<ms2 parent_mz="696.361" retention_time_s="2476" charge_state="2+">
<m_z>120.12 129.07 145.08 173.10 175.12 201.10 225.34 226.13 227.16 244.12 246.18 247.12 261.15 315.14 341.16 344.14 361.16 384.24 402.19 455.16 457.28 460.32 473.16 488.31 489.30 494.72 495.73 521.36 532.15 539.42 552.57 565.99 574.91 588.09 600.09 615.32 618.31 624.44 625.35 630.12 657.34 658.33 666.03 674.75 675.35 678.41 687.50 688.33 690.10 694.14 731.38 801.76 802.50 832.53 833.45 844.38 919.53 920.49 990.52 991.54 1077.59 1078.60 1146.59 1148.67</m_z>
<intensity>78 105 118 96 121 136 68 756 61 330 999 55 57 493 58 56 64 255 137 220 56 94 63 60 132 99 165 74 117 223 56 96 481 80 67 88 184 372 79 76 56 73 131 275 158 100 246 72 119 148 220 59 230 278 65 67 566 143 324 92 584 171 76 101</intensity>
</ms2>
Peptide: (carb)-TVASASTLEKDAR
ID confidence: 90%
Modifications: carbamylation on the N-terminus; Chemical formula: C56H98N18O23; Bond coverage: 12 of 12; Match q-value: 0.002; Source protein: Large ribosomal subunit protein uL18 (rplR, A0A147ITB0); Observed mass: 1390.707 Da
Marked peaks:
ion	m/z
b1	145.08
y1	175.12
b2-H2O	226.13
b2	244.12
y2	246.18
b3	315.14
y3-NH3	344.14
y3	361.16
b4-H2O	384.24
b4	402.19
b5-H2O	455.16
y8++	460.32
b5	473.16
y4	489.30
y9++	495.73
y10++	539.42
y11++	574.91
y12-H2O++	615.32
y5	618.31
y12++	624.44
parent-H2O++	687.50
y6	731.38
y7	832.53
y7 M+1	833.45
y8	919.53
y8 M+1	920.49
y9	990.52
y9 M+1	991.54
y10	1077.59
y10 M+1	1078.60
b11	1146.59
y11	1148.67

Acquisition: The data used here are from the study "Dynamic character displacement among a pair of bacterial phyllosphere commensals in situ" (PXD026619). The study's record names Rhizobium sp. Leaf68 and Sphingomonas sp. Leaf257. The digesting enzyme was trypsin. Spectra from Orbitrap Fusion, fragmentation method HCD. Fragment tolerance: 0.5 m/z.